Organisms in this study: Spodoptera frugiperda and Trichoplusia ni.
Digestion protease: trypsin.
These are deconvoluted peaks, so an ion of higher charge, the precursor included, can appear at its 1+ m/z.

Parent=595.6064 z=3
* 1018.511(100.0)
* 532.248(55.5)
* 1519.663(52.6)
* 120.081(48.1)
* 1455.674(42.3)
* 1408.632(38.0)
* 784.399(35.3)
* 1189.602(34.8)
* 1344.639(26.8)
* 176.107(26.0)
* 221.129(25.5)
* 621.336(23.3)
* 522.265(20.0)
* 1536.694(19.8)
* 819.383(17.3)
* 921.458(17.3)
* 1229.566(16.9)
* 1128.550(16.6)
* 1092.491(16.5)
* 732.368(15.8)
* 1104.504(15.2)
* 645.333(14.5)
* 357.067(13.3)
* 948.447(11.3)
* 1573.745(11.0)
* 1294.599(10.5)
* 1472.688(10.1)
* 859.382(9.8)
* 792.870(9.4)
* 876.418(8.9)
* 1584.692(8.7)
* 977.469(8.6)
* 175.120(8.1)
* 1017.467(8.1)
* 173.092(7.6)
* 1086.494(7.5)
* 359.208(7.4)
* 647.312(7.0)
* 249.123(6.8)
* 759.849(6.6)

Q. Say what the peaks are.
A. 120.081 = Imm-F, 175.120 = y1, 221.129 = a2, 249.123 = b2, 359.208 = y3, 522.265 = y4, 621.336 = y5, 647.312 = y10++, 759.849 = y12-H2O++, 784.399 = y6, 921.458 = y7, 1018.511 = y8, 1128.550 = y9-H2O, 1344.639 = y11-CH4SO, 1408.632 = y11, 1472.688 = y12-CH4SO, 1519.663 = y12-NH3, 1536.694 = y12, 1573.745 = y13-CH4SO

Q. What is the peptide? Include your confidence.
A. FTQDM(+15.99)QPHYVYSPR
Confidence in the match: very high
Other possibilities: -

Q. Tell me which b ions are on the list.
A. b2.

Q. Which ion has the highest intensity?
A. What appears at m/z 1018.511 is y8, namely the last 8 residues (PHYVYSPR), charge 1+.

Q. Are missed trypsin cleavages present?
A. Zero missed sites.